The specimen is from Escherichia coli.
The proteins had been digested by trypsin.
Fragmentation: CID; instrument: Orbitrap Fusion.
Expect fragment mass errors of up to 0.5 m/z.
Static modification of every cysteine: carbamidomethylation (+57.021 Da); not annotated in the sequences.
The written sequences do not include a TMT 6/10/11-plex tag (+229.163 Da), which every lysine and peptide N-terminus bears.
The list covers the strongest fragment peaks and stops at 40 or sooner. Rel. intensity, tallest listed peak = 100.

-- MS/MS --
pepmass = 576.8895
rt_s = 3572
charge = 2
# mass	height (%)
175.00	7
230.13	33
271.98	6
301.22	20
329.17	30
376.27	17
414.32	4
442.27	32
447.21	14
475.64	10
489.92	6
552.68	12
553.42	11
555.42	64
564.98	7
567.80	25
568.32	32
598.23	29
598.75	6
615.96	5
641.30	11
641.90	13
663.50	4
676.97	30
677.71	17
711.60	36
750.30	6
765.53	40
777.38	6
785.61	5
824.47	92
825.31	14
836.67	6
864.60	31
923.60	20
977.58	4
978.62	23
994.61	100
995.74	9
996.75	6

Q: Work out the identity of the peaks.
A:
m/z 175.00: y1
m/z 598.23: y5
m/z 711.60: y6
m/z 824.47: y7
m/z 329.17: b1
m/z 442.27: b2
m/z 555.42: b3
m/z 765.53: b5
m/z 864.60: b6
m/z 978.62: b7
m/z 301.22: a1
m/z 414.32: a2
m/z 836.67: a6
m/z 568.32: precursor-H2O^2
m/z 825.31: y7 isotope

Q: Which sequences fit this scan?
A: VILPLVNR, confident, 99%

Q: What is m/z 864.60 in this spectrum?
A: At m/z 864.60 the ion is b6, which denotes the first 6 residues (VILPLV), charge 1+.

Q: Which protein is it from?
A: Valine--tRNA ligase (valS, Q8XCB3), residues 250 to 257.

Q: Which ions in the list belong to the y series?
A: y1, y5, y6 and y7.